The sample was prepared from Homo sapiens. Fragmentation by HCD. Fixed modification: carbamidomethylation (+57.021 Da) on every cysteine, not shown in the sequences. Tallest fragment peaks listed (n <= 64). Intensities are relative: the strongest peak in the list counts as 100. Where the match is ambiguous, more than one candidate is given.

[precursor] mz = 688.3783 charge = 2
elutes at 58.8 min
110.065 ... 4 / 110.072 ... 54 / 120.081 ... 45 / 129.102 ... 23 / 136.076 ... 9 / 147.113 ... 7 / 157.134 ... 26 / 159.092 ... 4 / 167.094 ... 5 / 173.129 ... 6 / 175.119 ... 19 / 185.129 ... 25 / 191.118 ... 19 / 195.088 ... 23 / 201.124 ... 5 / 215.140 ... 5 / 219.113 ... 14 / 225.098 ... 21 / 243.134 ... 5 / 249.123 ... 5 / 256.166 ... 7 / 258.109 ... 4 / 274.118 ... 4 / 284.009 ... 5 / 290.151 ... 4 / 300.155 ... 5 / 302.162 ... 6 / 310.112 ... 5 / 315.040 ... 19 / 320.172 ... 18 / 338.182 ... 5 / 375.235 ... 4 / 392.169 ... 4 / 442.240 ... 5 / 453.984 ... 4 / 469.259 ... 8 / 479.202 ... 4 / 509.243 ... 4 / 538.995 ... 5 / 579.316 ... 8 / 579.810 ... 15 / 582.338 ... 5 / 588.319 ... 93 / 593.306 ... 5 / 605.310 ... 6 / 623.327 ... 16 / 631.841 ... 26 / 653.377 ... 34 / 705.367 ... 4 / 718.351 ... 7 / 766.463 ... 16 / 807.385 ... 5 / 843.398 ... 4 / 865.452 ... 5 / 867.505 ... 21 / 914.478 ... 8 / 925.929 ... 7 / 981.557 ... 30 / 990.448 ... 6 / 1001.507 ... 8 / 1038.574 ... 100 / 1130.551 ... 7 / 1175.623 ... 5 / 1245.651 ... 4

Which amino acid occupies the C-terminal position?
Residue: arginine (R).

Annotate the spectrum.
110.072 immonium H
120.081 immonium F
157.134 int(IA-CO)
167.094 int(HG-CO)
173.129 a2
175.119 y1
185.129 int(IA)
195.088 int(HG)
201.124 b2
215.140 int(TI)
225.098 int(SH)
320.172 b3-H2O
338.182 b3
469.259 y3
509.243 b5
579.316 y10-H2O^2
579.810 y10-NH3^2
582.338 y4
588.319 y10^2
623.327 y11-NH3^2
631.841 y11^2
653.377 y5
705.367 b7-H2O
766.463 y6
867.505 y7
981.557 y8
1038.574 y9
1175.623 y10
1245.651 y11-NH3

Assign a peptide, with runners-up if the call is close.
ISHGNTIALFFR (prob. 99%)